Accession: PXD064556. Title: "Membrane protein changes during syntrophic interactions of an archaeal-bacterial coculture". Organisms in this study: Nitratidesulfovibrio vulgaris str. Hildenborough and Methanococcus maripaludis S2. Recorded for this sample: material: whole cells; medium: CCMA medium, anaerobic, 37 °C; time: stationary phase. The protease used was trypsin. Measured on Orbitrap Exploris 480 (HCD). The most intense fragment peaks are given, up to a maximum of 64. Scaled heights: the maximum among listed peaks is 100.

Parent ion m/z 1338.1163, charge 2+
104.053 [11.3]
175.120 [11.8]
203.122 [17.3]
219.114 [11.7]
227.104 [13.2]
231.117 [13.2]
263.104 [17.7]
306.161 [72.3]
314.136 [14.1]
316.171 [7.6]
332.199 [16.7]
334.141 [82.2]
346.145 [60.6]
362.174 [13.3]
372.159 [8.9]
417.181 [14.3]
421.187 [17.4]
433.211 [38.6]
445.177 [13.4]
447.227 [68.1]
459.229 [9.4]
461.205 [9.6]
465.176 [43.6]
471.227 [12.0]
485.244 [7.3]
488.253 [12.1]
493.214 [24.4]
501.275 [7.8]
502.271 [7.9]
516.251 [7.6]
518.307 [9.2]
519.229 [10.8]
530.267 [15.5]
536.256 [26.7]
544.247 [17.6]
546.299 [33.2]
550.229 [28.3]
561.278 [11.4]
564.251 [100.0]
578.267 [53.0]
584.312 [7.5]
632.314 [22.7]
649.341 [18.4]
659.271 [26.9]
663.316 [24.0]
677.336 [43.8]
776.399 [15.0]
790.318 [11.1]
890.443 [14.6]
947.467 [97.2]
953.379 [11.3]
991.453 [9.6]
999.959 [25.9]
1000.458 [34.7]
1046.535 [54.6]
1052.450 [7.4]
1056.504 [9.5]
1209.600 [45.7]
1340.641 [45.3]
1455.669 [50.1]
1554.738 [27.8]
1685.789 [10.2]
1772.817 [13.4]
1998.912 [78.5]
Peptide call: MVDFALPESMVDMYVGNLIEDMR
Confidence: confident, 99%
Mass error: +1.1 ppm | Explained intensity: 80% | Bonds covered: 20 of 22 | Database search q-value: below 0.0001 | Measured neutral mass: 2674.218 Da | Stretches of unproven order: M1-V2, P7-E8
Peak annotations:
m/z 564.251: b_5
m/z 947.467: y_8
m/z 334.141: internal DFA
m/z 1998.912: y_17
m/z 306.161: y_2
m/z 447.227: internal DFAL
m/z 346.145: b_3
m/z 1046.535: y_9
m/z 1455.669: y_12
m/z 1209.600: y_10
m/z 1340.641: y_11
m/z 677.336: b_6
m/z 433.211: internal VDFA
m/z 1000.458: y_17++ isotope
m/z 550.229: y_4
m/z 1554.738: y_13
m/z 659.271: internal PESMVD
m/z 536.256: a_5
m/z 999.959: y_17++
m/z 493.214: b_4
m/z 663.316: y_5
m/z 649.341: a_6
m/z 263.104: internal DF
m/z 544.247: internal PESMV
m/z 421.187: y_3
m/z 203.122: a_2
m/z 332.199: internal FAL
m/z 776.399: y_6
m/z 890.443: y_7
m/z 314.136: internal PES
m/z 1772.817: y_15
m/z 445.177: internal PESM
m/z 362.174: internal VDF
m/z 227.104: internal PE
m/z 231.117: b_2
m/z 175.120: y_1
m/z 219.114: internal FA
m/z 104.053: immonium M
m/z 1685.789: y_14
m/z 991.453: y_17-NH3++
m/z 1056.504: y_18++